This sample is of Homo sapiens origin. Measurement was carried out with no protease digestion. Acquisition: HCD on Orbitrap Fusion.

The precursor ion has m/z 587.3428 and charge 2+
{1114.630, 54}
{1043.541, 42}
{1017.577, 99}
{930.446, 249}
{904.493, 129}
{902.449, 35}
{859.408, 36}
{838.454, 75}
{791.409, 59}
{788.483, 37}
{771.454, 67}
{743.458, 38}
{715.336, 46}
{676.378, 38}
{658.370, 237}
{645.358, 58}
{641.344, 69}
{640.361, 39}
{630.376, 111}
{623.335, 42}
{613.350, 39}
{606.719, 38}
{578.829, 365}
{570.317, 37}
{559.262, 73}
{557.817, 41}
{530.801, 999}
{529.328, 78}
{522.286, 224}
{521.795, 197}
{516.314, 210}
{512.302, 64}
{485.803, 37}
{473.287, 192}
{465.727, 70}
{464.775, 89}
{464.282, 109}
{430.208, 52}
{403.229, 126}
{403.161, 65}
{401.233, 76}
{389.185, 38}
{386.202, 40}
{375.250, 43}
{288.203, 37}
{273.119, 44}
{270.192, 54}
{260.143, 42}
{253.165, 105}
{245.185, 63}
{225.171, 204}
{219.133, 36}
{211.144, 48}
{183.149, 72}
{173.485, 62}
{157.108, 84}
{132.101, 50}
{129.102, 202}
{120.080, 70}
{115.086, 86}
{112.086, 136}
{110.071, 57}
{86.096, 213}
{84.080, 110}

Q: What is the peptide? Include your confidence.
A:
1) RLMKELRDI, probability 99%

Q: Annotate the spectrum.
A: 132.101 (y1); 403.229 (y3); 516.314 (y4); 645.358 (y5); 904.493 (y7); 1017.577 (y8); 270.192 (b2); 401.233 (b3); 529.328 (b4); 658.370 (b5); 771.454 (b6); 464.282 (b7^2); 521.795 (b8^2); 386.202 (y3-NH3); 253.165 (b2-NH3); 512.302 (b4-NH3); 640.361 (b5-H2O); 641.344 (b5-NH3); 630.376 (a5); 743.458 (a6); 578.829 (p-NH3^2); 389.185 (int(MKE)); 84.080 (imm K-NH3); 86.096 (imm L/I); 112.086 (imm R-NH3)

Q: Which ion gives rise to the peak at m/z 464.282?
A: The ion b7^2 gives the peak at m/z 464.282; it corresponds to the first 7 residues (RLMKELR), charge 2+.

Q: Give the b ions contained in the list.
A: b2, b3, b4, b5, b6, b7 and b8.

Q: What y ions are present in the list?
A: y1, y3, y4, y5, y7 and y8.